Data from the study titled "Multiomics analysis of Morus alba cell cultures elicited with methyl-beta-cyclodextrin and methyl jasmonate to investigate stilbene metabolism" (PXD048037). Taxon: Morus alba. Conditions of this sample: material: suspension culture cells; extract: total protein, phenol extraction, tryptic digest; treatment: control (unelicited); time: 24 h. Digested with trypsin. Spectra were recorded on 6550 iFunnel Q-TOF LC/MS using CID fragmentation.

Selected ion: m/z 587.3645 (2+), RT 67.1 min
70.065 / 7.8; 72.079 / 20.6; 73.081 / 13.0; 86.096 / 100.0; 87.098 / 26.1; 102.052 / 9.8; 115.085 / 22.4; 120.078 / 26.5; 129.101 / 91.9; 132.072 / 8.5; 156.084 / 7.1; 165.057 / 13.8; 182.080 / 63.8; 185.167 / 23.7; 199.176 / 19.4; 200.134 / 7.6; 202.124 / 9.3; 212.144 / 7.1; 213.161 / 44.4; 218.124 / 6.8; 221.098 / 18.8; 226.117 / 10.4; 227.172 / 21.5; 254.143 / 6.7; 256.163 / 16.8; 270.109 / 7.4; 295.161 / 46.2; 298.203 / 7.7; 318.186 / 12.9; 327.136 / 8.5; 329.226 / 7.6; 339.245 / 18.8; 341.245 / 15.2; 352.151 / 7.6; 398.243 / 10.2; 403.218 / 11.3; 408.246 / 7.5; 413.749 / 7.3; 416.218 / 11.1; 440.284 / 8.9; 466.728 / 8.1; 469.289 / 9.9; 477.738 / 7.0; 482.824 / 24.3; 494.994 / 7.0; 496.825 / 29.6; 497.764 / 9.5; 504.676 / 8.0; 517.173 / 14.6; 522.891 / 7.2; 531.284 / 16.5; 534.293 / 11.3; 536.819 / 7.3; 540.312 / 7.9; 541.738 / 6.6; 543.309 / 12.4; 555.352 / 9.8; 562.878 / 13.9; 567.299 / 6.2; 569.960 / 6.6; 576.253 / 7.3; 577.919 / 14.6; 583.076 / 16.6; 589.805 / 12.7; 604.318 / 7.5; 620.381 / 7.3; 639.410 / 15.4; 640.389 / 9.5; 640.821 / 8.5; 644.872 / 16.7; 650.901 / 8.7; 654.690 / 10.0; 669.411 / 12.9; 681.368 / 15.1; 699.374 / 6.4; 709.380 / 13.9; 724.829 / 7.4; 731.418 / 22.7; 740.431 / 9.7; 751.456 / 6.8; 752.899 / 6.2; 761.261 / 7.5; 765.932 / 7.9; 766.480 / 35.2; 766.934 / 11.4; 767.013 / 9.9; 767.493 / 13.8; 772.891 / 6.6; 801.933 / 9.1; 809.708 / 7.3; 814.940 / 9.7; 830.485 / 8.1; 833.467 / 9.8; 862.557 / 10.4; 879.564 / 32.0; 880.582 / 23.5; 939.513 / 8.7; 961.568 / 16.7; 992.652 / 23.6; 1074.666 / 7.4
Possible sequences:
- VLKPGGTILLY (confident)
PTMs: none
Formula: C57H96N12O14
Monoisotopic mass: 1172.7169 Da
Intensity explained: 32%
Bonds covered: 6 of 10
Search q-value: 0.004
Specificity: one end was not made by the enzyme
Order not shown by the fragments: P4-I8
Interpreted peaks: 182.080 is y1 | 295.161 is y2 | 408.246 is y3 | 833.467 is y8 | 961.568 is y9 | 1074.666 is y10 | 213.161 is b2 | 766.480 is b8 | 879.564 is b9 | 440.284 is b9(2+) | 992.652 is b10 | 496.825 is b10(2+) | 185.167 is a2 | 70.065 is P immonium | 72.079 is V immonium | 86.096 is L/I immonium